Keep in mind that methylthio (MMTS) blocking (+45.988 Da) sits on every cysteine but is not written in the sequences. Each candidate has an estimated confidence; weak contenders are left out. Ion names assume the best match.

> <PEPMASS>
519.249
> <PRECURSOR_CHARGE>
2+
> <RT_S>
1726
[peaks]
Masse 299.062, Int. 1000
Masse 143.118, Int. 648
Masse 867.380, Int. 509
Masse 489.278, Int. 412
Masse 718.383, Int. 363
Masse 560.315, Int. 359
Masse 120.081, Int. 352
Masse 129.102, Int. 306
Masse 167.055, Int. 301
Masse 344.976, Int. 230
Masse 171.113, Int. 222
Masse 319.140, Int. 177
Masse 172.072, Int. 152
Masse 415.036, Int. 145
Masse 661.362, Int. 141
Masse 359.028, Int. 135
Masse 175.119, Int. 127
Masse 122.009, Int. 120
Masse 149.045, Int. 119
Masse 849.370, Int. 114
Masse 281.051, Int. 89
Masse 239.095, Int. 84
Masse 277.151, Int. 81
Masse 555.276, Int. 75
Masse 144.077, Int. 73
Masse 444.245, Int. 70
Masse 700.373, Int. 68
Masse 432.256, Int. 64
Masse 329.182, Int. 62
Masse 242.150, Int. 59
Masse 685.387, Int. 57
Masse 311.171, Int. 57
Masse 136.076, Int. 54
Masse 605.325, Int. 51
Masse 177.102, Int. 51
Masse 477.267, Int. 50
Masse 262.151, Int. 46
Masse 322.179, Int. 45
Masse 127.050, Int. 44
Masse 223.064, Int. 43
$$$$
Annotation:
  175.119 y1
  262.151 y2
  432.256 y4
  489.278 y5
  560.315 y6
  661.362 y7
  718.383 y8
  867.380 y9
  171.113 b2
  322.179 y7-H2O^2+
  700.373 y8-H2O
  849.370 y9-H2O
  143.118 a2
First choice: GLCGTAGGISR
ID confidence: near certain, 99%
Alternatives: n/a
Mods: only the fixed ones
Theoretical neutral mass: 1036.4794 Da
Protein match: Keratin, type I cuticular Ha6 (KRT36, O76013)
Measured neutral mass: 1036.483 Da

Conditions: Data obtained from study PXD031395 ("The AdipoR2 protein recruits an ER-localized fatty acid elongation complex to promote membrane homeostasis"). The study covers Caenorhabditis elegans and Homo sapiens. Recorded for this sample: strain: HEK293; material: cells; extract: anti-HA immunoprecipitate; method: Q Exactive HF, HCD. The digestion used trypsin. Fragmentation: HCD.